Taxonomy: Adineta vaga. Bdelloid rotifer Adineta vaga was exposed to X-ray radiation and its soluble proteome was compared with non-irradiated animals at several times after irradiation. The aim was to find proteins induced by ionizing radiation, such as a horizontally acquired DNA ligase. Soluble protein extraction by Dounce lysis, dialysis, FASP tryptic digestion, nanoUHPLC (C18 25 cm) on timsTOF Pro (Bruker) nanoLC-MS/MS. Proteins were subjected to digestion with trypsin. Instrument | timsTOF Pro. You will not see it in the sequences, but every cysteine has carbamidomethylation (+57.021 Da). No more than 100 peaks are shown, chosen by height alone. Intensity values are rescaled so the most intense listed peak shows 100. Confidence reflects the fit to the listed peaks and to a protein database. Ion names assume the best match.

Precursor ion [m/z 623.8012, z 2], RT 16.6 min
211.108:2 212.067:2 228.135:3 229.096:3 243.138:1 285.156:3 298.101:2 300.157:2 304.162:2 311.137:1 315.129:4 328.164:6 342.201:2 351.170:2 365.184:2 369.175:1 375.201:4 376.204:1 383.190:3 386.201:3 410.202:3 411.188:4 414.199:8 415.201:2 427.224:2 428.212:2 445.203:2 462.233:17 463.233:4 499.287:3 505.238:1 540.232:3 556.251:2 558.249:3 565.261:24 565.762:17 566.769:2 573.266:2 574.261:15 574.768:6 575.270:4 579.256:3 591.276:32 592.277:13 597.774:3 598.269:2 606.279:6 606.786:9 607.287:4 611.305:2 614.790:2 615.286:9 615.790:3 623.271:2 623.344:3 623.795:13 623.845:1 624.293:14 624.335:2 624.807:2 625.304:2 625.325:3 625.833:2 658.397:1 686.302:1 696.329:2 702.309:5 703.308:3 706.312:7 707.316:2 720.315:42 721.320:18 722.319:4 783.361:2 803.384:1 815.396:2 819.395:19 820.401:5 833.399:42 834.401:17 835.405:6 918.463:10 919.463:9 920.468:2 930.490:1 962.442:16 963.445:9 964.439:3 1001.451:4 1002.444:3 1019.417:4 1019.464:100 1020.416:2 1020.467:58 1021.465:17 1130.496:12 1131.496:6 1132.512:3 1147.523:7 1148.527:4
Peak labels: 211.108 b2-NH3, 228.135 b2, 285.156 b3, 300.157 internal-GEL, 304.162 y2, 315.129 internal-QGE, 375.201 y3, 376.204 y3 isotope, 386.201 a4, 414.199 b4, 415.201 b4 isotope, 428.212 internal-QGEL, 445.203 y4-NH3, 462.233 y4, 463.233 y4 isotope, 565.261 y10-H2O^2+, 565.762 y10-H2O^2+ isotope, 573.266 y5-H2O, 574.261 y10^2+, 574.768 y10^2+ isotope, 575.270 y10^2+ 2nd isotope, 591.276 y5, 592.277 y5 isotope, 614.790 p-H2O^2+, 615.286 p-NH3^2+, 615.790 p-NH3^2+ isotope, 702.309 y6-H2O, 703.308 y6-H2O isotope, 720.315 y6, 721.320 y6 isotope, 722.319 y6 2nd isotope, 815.396 y7-H2O, 833.399 y7, 834.401 y7 isotope, 835.405 y7 2nd isotope, 962.442 y8, 963.445 y8 isotope, 1001.451 y9-H2O, 1019.464 y9, 1020.467 y9 isotope, 1021.465 y9 2nd isotope, 1130.496 y10-NH3, 1131.496 y10-NH3 isotope, 1147.523 y10, 1148.527 y10 isotope
Candidate sequences:
1. VQGELEESAER	confident, 99%
Modifications: none
Share of listed intensity explained: 74%
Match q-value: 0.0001
Precursor neutral mass: 1245.588 Da
Order taken from the database: E10-R11